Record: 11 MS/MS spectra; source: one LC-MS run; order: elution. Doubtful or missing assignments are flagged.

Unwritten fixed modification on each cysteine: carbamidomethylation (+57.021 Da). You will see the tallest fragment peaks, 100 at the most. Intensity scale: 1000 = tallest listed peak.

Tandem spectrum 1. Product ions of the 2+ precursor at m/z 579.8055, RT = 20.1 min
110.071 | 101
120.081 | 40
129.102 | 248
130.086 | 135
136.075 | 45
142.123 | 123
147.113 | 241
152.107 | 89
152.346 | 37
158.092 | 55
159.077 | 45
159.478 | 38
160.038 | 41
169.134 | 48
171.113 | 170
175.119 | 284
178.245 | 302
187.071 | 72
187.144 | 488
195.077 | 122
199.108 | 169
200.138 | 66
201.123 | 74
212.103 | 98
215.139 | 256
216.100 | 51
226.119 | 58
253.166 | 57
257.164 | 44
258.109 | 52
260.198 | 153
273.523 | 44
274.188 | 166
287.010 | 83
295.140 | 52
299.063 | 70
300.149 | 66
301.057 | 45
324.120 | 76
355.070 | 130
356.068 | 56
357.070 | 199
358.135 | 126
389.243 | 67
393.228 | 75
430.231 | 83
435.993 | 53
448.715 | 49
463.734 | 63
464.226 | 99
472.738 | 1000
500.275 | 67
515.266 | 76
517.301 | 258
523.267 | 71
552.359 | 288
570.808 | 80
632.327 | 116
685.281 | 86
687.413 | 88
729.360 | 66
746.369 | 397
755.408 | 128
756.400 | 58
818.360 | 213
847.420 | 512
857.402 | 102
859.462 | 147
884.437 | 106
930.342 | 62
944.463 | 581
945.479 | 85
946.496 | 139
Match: LTPTNN[Deamidated]QELK (0.95)
Formula: C49H83N13O19; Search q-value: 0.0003; Protein: SLH domain-containing protein (Moth_2145, Q2RGK4)
Peak assignments: 129.102 = y1-H2O, 130.086 = y1-NH3, 147.113 = y1, 171.113 = internal TP-CO, 187.144 = a2, 199.108 = internal TP, 215.139 = b2, 216.100 = internal TN, 258.109 = internal QE, 260.198 = y2, 358.135 = internal NN[Deamidated]Q, 389.243 = y3, 463.734 = y8-H2O++, 464.226 = y8-NH3++, 472.738 = y8++, 500.275 = y4-NH3, 517.301 = y4, 523.267 = y9++, 570.808 = precursor-H2O++, 632.327 = y5, 685.281 = internal PTNN[Deamidated]QE, 746.369 = y6, 847.420 = y7, 944.463 = y8

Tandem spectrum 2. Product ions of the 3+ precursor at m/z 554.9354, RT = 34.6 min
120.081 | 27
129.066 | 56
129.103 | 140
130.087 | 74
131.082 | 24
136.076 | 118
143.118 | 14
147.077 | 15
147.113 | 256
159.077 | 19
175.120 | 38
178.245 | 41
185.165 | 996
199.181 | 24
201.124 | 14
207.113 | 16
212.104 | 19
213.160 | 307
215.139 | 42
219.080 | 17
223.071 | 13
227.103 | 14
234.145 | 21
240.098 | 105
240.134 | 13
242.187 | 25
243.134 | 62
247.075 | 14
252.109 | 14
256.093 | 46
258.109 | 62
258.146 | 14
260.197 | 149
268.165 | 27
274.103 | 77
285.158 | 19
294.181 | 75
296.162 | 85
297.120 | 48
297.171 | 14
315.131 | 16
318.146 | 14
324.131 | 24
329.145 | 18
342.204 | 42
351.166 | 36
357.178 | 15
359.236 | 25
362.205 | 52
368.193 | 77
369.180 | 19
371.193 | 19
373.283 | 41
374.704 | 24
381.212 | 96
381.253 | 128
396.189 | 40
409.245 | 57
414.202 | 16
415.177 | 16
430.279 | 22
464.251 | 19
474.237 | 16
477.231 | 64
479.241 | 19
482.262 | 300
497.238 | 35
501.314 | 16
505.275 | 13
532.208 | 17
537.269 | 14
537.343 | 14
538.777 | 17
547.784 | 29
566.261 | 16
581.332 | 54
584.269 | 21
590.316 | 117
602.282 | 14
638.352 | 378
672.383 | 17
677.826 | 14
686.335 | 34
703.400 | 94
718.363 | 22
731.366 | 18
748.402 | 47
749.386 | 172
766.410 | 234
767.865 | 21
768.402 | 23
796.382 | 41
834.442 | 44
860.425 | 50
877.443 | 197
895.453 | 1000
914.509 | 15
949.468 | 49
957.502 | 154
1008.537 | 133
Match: AGYYNHPEETAAALR (0.80)
Peak assignments: 129.066 = b2, 136.076 = Y immonium, 175.120 = y1, 359.236 = y3, 430.279 = y4, 501.314 = y5, 538.777 = y10-H2O++, 547.784 = y10++, 677.826 = y12-NH3++, 686.335 = y12++, 767.865 = y13++, 796.382 = y14++, 957.502 = y9

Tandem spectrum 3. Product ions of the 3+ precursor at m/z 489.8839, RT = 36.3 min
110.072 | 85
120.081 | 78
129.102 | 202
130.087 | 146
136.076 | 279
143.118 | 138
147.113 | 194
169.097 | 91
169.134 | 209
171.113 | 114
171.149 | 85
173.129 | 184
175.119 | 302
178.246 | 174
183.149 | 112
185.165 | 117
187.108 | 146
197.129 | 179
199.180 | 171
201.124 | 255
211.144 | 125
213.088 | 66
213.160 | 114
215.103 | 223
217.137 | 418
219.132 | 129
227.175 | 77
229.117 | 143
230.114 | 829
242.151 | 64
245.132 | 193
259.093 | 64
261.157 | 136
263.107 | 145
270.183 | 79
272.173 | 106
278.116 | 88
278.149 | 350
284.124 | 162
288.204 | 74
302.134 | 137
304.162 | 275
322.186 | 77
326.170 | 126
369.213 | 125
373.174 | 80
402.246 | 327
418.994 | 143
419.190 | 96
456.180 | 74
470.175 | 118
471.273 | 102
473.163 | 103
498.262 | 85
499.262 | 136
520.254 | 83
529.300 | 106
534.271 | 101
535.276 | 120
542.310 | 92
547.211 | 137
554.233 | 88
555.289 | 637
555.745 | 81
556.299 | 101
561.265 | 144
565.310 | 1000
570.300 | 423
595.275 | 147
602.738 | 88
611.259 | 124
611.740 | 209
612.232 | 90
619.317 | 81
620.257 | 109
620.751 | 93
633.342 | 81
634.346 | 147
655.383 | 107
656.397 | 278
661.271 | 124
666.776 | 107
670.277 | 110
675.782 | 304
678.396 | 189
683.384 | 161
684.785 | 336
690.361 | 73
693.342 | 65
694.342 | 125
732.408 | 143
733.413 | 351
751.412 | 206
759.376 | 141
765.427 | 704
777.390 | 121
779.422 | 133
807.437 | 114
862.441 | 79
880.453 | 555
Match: VEEVMSPEPVADK + a calcium ion in place of two protons (+37.947 Da) (site open) (0.30)
Peak assignments: 129.102 = y1-H2O, 130.087 = y1-NH3, 147.113 = y1, 201.124 = a2, 229.117 = b2, 529.300 = y5, 555.745 = y10++, 611.259 = y11-H2O++, 620.257 = y11++, 675.782 = y12-H2O++, 684.785 = y12++

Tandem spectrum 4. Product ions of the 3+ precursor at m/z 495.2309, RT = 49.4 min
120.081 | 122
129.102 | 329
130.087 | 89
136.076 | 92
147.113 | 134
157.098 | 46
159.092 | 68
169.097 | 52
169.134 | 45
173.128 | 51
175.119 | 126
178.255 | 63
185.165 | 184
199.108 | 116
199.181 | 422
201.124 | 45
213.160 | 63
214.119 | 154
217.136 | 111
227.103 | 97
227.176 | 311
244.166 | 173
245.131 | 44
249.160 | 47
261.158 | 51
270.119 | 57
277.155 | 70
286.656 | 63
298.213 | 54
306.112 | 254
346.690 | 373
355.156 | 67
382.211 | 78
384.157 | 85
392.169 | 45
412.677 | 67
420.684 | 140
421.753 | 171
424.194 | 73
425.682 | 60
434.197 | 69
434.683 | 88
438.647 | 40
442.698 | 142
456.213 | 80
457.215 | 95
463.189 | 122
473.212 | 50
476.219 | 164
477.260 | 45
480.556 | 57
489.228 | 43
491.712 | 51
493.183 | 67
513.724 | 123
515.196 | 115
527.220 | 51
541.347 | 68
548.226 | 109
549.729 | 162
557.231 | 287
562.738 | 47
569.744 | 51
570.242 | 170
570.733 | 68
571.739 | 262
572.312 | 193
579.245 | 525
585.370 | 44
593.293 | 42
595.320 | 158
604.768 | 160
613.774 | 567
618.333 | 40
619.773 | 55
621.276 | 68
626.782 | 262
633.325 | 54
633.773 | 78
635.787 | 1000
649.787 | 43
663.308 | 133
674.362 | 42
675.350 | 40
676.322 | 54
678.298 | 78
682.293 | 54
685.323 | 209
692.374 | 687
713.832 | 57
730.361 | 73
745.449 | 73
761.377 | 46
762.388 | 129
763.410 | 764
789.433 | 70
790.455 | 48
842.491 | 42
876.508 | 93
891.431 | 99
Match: GGVIMDVTTPEQAK and a calcium ion in place of two protons (+37.947 Da), position not fixed by the fragments (0.90)
Peak assignments: 129.102 = y1-H2O, 130.087 = y1-NH3, 147.113 = y1, 201.124 = y2-NH3, 214.119 = b3, 286.656 = y5++, 424.194 = y11+++, 457.215 = y12+++, 489.228 = precursor-H2O+++, 513.724 = y9++, 570.242 = y10-H2O++, 570.733 = y10-NH3++, 579.245 = y10++, 626.782 = y11-H2O++, 635.787 = y11++, 676.322 = y12-H2O++, 685.323 = y12++, 713.832 = y13++

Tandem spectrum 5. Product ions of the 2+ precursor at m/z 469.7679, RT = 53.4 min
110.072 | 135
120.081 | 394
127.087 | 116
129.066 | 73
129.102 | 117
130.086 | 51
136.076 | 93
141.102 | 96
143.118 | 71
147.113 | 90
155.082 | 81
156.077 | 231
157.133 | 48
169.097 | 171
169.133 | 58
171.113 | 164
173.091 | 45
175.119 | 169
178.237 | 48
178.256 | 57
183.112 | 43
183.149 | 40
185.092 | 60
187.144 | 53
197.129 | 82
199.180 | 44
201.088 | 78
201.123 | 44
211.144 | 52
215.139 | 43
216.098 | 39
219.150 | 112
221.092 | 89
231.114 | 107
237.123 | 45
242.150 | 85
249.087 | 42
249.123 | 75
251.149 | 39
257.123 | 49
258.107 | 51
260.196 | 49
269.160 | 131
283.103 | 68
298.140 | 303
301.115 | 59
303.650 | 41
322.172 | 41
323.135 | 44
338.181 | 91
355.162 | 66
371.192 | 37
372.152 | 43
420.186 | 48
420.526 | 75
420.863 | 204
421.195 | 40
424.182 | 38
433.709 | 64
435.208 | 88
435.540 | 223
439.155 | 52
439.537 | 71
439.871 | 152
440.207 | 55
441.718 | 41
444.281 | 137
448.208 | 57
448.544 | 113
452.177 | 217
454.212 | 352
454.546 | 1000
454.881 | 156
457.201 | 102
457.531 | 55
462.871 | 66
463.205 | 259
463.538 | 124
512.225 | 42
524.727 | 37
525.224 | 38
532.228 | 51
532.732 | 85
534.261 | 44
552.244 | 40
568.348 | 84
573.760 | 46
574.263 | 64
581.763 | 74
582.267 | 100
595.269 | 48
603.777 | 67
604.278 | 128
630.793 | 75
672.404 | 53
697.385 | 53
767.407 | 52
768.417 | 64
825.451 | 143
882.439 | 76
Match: LGAEVSLLH (0.85)
Formula: C42H71N11O13; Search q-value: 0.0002
Peak assignments: 110.072 = H immonium, 143.118 = a2, 156.077 = y1, 171.113 = b2, 242.150 = b3, 251.149 = y2-H2O, 269.160 = y2, 371.192 = b4, 568.348 = y5, 697.385 = y6, 768.417 = y7, 825.451 = y8

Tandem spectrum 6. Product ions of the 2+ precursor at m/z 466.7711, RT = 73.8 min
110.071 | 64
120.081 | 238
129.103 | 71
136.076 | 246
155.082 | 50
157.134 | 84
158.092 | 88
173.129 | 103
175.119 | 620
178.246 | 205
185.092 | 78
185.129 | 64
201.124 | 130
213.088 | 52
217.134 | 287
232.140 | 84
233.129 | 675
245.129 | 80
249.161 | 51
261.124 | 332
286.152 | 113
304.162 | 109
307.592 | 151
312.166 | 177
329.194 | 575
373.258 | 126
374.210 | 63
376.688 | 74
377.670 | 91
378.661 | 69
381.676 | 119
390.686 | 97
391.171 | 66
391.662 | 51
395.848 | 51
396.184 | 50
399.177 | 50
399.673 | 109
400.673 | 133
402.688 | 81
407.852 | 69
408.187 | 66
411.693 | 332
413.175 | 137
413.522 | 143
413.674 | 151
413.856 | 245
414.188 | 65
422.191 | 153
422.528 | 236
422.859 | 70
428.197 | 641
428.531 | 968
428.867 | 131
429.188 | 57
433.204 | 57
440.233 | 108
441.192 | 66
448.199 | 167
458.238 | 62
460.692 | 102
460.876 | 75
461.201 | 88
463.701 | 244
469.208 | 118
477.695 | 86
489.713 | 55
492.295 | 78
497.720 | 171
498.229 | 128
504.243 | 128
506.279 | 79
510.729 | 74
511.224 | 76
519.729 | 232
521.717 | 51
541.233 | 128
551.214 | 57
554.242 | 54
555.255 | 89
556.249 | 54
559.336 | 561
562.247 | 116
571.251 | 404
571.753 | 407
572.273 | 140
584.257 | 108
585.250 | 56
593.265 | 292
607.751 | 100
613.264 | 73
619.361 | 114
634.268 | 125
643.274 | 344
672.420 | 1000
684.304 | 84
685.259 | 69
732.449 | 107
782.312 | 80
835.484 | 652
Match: PYLWVVR (0.95)
Formula: C47H69N11O9; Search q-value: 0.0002
Peak assignments: 136.076 = Y immonium, 158.092 = y1-NH3, 175.119 = y1, 233.129 = a2, 261.124 = b2, 373.258 = y3, 374.210 = b3, 559.336 = y4, 672.420 = y5, 835.484 = y6

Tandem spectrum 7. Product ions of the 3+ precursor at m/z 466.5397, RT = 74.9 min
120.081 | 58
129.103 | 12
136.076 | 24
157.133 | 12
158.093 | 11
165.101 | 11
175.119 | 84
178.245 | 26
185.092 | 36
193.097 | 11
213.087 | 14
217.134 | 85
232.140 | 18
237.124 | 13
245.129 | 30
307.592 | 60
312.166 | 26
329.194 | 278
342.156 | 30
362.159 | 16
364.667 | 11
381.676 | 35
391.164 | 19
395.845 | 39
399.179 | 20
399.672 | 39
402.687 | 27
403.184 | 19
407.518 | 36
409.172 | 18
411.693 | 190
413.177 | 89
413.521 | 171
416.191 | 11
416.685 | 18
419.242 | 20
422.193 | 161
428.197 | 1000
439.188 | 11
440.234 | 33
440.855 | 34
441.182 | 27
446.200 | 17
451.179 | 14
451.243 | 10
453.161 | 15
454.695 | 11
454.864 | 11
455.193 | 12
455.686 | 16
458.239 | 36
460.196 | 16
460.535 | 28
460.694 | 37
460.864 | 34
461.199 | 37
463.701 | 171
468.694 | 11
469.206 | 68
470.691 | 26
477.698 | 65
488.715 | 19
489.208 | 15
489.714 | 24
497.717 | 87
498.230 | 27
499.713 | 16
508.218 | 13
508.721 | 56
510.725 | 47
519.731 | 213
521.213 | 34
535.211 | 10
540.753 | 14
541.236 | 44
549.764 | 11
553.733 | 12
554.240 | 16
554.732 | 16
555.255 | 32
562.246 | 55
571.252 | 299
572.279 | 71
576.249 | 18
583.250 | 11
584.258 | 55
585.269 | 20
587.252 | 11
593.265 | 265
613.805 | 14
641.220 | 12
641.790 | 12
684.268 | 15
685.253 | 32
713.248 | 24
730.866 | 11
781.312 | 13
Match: DPFTDVINEPGR + a calcium ion in place of two protons (+37.947 Da) (site open) (0.90)
Protein: Corrinoid/iron-sulfur protein small subunit (acsD, Q07341)
Peak assignments: 120.081 = F immonium, 158.093 = y1-NH3, 165.101 = y3++, 175.119 = y1, 185.092 = a2, 213.087 = b2, 232.140 = y2, 312.166 = y3-NH3, 329.194 = y3, 395.845 = y10+++, 428.197 = y11+++, 458.239 = y4, 460.535 = precursor-H2O+++, 460.694 = y8-NH3++, 460.864 = precursor-NH3+++, 461.199 = b4, 469.206 = y8++, 510.725 = y9-H2O++, 519.731 = y9++, 555.255 = y5-NH3, 572.279 = y5, 584.258 = y10-H2O++, 593.265 = y10++, 641.790 = y11++, 685.253 = a6, 713.248 = b6

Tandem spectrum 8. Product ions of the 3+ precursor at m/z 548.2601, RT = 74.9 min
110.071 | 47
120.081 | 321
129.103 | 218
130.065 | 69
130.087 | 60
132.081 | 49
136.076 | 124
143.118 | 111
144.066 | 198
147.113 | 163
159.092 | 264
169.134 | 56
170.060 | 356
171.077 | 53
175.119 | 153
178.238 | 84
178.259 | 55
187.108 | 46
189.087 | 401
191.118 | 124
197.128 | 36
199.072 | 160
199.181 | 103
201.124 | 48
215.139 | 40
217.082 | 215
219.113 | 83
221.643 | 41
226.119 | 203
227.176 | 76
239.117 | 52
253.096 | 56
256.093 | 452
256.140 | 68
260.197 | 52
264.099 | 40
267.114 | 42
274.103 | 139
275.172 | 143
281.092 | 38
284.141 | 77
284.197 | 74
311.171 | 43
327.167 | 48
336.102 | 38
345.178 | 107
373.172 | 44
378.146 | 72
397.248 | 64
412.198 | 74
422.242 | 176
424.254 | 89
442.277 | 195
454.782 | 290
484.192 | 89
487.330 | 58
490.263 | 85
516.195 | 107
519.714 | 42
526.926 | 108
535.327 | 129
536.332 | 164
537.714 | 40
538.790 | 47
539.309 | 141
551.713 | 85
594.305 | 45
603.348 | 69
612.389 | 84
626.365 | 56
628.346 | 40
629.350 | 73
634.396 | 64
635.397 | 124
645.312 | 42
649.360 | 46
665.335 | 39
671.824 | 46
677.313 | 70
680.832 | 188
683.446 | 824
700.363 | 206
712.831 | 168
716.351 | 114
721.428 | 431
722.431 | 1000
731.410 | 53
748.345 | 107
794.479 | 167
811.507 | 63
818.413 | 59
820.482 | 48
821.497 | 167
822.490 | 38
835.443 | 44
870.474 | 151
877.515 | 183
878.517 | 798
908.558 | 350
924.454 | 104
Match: none found

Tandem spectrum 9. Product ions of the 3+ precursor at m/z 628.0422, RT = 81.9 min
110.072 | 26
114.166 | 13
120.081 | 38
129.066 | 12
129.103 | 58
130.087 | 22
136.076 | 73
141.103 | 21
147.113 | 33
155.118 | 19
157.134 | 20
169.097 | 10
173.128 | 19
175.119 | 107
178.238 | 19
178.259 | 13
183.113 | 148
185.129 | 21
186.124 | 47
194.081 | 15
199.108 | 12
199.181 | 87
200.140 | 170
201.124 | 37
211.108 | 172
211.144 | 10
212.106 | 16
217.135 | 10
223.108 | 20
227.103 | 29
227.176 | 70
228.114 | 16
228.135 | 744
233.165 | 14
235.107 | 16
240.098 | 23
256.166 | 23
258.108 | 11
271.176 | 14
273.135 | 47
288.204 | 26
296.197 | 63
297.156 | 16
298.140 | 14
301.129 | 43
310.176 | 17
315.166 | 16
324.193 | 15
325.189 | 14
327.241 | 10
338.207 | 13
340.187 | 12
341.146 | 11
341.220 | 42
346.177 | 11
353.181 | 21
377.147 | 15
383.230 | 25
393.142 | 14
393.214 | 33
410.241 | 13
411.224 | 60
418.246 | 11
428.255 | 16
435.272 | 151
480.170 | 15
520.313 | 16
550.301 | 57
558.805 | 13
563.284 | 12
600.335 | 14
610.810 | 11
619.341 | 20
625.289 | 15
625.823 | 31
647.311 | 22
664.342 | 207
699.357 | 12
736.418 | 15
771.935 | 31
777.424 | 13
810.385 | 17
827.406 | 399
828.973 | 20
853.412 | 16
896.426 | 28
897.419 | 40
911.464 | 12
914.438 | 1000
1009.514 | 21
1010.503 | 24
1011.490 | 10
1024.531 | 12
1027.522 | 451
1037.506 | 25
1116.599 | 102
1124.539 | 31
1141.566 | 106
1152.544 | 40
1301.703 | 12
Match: ILIAAVGKPELITGDMIK (0.90)
Formula: C86H152N20O24S; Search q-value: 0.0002; Protein: Bifunctional protein FolD (folD, Q2RIB4)
Peak assignments: 129.103 = y1-H2O, 130.087 = y1-NH3, 147.113 = y1, 199.181 = a2, 227.176 = b2, 558.805 = y10++, 563.284 = y5, 647.311 = y6-NH3, 664.342 = y6, 736.418 = y14++, 771.935 = y15++, 777.424 = y7, 1116.599 = y10, 1301.703 = y12

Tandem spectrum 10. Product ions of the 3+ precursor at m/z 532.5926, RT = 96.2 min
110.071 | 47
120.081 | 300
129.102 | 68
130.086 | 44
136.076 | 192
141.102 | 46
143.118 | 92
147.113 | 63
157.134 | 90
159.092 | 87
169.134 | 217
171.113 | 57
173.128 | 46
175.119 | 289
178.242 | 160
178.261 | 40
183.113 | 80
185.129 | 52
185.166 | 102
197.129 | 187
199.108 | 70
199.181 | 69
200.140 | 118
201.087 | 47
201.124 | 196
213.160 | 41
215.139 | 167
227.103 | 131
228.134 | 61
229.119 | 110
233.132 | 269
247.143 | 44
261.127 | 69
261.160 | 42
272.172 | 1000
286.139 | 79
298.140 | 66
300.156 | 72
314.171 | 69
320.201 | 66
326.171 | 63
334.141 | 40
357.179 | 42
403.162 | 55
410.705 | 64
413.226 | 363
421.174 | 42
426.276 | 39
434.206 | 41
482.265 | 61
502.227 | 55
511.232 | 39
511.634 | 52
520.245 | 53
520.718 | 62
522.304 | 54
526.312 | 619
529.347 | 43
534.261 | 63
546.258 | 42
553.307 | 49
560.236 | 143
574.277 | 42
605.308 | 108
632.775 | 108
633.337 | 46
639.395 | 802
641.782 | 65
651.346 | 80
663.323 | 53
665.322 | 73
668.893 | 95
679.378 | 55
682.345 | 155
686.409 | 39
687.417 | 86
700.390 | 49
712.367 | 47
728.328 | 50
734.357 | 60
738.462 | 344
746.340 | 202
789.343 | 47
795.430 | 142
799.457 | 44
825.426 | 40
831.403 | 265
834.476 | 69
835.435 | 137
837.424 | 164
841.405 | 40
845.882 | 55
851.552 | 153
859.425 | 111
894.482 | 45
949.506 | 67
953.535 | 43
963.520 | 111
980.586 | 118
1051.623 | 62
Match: LSADFVMPEAFDPR via the M+1 peak (0.99)
Formula: C72H107N17O22S; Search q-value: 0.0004
Peak assignments: 120.081 = F immonium, 173.128 = a2, 175.119 = y1, 183.113 = b2-H2O, 201.124 = b2, 272.172 = y2, 298.140 = internal PEA, 334.141 = internal ADF, 421.174 = internal SADF, 534.261 = b5, 560.236 = internal PEAFD, 605.308 = y5, 734.357 = y6, 831.403 = y7

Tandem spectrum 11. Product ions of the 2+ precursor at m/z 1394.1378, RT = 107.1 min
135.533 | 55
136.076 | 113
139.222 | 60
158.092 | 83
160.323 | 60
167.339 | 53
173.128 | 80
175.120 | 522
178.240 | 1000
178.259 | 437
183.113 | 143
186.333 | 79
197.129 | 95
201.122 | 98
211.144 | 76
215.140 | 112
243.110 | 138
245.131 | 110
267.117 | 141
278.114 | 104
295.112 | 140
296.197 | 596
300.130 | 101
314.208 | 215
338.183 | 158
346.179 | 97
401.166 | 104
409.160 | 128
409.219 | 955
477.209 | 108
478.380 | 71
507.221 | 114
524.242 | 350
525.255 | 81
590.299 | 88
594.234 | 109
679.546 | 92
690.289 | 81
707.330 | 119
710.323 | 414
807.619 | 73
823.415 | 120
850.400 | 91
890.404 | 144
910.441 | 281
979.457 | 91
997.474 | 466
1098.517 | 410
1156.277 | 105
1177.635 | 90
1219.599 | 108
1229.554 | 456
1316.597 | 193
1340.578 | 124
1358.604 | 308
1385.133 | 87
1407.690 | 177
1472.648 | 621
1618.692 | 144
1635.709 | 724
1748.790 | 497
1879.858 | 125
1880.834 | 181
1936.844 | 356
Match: VTIMYNQGMLYNEMTSSIWDAYR via the M+1 peak (0.99)
Formula: C123H184N30O38S3; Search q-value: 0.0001
Peak assignments: 136.076 = Y immonium, 158.092 = y1-NH3, 173.128 = a2, 175.120 = y1, 183.113 = b2-H2O, 197.129 = internal TI-H2O, 201.122 = b2, 215.140 = internal TI, 243.110 = internal NQ, 245.131 = internal IM, 267.117 = internal MY-CO, 278.114 = internal YN, 295.112 = internal MY, 296.197 = b3-H2O, 300.130 = internal NQG, 314.208 = b3, 338.183 = y2, 346.179 = internal TIM, 409.219 = y3, 507.221 = y4-NH3, 524.242 = y4, 590.299 = b5-H2O, 710.323 = y5, 823.415 = y6, 850.400 = b7, 890.404 = b8-NH3, 910.441 = y7, 979.457 = y8-H2O, 997.474 = y8, 1098.517 = y9, 1229.554 = y10, 1340.578 = y11-H2O, 1358.604 = y11, 1385.133 = precursor-NH3++, 1472.648 = y12, 1618.692 = y13-NH3, 1635.709 = y13, 1748.790 = y14, 1879.858 = y15, 1936.844 = y16

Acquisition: The material is from Moorella thermoacetica ATCC 39073. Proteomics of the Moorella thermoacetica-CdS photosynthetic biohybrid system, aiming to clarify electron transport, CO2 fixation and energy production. Sample details: strain: ATCC 39073. Digestion enzyme: trypsin. Recorded with HCD fragmentation (instrument: Orbitrap Fusion Lumos).